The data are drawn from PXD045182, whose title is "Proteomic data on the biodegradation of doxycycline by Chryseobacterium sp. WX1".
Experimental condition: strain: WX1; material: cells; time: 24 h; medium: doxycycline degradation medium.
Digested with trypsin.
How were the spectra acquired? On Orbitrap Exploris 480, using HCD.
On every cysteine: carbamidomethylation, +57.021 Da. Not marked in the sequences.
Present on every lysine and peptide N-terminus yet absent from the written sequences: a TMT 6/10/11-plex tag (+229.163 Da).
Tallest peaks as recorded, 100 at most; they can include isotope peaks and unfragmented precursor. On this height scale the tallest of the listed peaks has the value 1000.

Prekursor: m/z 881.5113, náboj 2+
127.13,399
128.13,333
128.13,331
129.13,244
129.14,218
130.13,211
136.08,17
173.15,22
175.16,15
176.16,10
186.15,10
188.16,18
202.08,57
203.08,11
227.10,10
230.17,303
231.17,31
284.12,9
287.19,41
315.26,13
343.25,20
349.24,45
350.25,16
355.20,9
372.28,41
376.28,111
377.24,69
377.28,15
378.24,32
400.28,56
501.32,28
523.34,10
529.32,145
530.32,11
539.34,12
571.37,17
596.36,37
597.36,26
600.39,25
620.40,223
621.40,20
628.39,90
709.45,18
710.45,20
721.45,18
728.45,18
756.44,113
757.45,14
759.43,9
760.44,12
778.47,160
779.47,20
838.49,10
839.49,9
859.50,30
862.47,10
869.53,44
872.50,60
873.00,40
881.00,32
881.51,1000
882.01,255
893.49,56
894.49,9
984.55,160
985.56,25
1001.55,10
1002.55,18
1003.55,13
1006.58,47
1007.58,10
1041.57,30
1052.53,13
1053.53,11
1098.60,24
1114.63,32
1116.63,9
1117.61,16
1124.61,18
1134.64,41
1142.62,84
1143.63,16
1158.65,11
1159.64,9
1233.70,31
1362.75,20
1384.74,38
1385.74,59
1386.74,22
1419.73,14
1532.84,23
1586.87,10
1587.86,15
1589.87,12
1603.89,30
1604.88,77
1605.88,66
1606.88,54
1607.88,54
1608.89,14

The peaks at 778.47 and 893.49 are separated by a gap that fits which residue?
A difference of 115.02 is observed; it matches asparagine (N) with deamidation, residue mass 115.03.

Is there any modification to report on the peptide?
Yes. Present: deamidation on N7.

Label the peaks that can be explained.
376.28 y1 +K, 523.34 y2 +F, 620.40 y3 +P, 721.45 y4 +T, 778.47 y5 +G, 893.49 y6 +N(+0.98), 1006.58 y7 +L, 1134.64 y8 +Q, 1233.70 y9 +V, 1362.75 y10 +E, 287.19 b1 +G, 400.28 b2 +I, 529.32 b3 +E, 628.39 b4 +V, 756.44 b5 +Q, 869.53 b6 +L, 984.55 b7 +N(+0.98), 1041.57 b8 +G, 1142.62 b9 +T, 1116.63 y8-18, 1117.61 y8-17, 1124.61 b9-18, 372.28 a2, 501.32 a3, 600.39 a4, 728.45 a5, 1114.63 a9, 872.50 precursor-18(2+), 881.51 precursor(2+), 230.17 cleaved tag, 127.13 reporter, 128.13 reporter, 128.13 reporter, 129.13 reporter, 129.14 reporter, 130.13 reporter, 231.17 cleaved tag isotope, 377.28 y1 isotope, 530.32 b3 isotope, 621.40 y3 isotope, 757.45 b5 isotope, 779.47 y5 isotope, 873.00 precursor-18(2+) isotope, 882.01 precursor(2+) isotope, 894.49 y6 isotope, 985.56 b7 isotope, 1007.58 y7 isotope, 1143.63 b9 isotope

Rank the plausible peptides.
GIEVQLN(+0.98)GTPFK
Certainty: 0.99

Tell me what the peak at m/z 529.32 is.
Identity of m/z 529.32: b3 - the first 3 residues (GIE), charge 1+.

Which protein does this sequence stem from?
SusC/RagA family TonB-linked outer membrane protein (AOB46_06790, A0A0N0IX52, Chryseobacterium indologenes), residues 711 to 722.

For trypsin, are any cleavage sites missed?
None present.